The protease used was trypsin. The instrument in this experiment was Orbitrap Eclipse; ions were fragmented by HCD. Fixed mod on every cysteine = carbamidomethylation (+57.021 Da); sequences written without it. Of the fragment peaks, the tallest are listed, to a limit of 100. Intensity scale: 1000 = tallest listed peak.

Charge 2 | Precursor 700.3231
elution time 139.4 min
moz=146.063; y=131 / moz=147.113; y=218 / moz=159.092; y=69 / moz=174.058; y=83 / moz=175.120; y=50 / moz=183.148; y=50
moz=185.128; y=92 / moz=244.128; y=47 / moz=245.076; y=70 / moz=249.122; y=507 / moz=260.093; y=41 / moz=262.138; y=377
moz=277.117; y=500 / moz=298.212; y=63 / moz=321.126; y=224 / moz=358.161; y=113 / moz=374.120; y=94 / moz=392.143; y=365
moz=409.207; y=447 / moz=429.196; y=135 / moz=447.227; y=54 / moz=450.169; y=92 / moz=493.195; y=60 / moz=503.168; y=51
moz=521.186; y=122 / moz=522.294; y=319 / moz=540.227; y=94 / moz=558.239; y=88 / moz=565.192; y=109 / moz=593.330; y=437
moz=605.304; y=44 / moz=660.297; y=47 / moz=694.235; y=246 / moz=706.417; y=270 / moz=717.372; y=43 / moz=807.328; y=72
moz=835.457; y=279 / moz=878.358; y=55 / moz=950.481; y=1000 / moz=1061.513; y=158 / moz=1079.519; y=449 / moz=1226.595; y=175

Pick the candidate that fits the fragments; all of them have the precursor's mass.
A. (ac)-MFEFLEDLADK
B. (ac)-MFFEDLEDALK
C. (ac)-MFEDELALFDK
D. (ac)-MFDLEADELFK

C fits best.

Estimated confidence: secure
Ions assigned:
950.481 → y8
249.122 → internal-FE-CO
277.117 → internal-FE
1079.519 → y9
409.207 → y3
593.330 → y5
262.138 → y2
392.143 → internal-FED
522.294 → y4
835.457 → y7
706.417 → y6
694.235 → b5
321.126 → b2
147.113 → y1
1226.595 → y10
1061.513 → y9-H2O
429.196 → internal-DELA
146.063 → a1
521.186 → internal-FEDE
358.161 → internal-DEL
565.192 → b4
374.120 → internal-EDE
450.169 → b3
185.128 → internal-LA
174.058 → b1
807.328 → b6
245.076 → internal-ED
298.212 → internal-LAL
878.358 → b7
244.128 → y2-H2O